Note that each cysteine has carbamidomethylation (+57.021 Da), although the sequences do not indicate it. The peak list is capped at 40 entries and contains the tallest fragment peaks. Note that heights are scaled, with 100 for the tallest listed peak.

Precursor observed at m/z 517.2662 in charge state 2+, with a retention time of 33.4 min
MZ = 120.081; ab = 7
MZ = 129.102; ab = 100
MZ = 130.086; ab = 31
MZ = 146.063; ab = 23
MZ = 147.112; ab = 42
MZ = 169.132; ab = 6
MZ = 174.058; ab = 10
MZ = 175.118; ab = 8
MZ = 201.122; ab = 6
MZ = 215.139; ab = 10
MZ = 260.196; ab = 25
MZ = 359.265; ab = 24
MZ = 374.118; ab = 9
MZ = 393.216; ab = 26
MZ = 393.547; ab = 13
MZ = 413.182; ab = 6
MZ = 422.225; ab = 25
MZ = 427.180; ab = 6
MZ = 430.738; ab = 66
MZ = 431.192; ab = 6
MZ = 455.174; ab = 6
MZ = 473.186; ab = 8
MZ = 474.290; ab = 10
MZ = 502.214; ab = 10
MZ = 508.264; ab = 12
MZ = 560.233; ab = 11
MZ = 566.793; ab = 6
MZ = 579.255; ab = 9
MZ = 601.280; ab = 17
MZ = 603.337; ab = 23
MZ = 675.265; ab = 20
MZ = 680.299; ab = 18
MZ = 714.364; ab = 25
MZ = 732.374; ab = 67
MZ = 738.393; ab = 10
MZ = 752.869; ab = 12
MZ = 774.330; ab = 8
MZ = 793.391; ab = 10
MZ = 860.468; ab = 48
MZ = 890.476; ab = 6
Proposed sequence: [+42.0106]-MKEEDVLK 99%
PTMs: acetylation on the N-terminus
Monoisotopic mass: 1032.5161 Da
Error: +1.6 ppm
Bond coverage: 7 of 7
Observed mass: 1032.518 Da
Identified fragments:
m/z 147.112: y1
m/z 260.196: y2
m/z 359.265: y3
m/z 474.290: y4
m/z 603.337: y5
m/z 732.374: y6
m/z 860.468: y7
m/z 430.738: y7(2+)
m/z 174.058: b1
m/z 431.192: b3
m/z 560.233: b4
m/z 675.265: b5
m/z 774.330: b6
m/z 129.102: y1-H2O
m/z 130.086: y1-NH3
m/z 714.364: y6-H2O
m/z 422.225: y7-NH3(2+)
m/z 413.182: b3-H2O
m/z 146.063: a1
m/z 508.264: precursor-H2O(2+)
m/z 374.118: int. EED
m/z 473.186: int. EEDV
m/z 502.214: int. KEED

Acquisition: The sample material stems from Homo sapiens. Ions fragmented via HCD.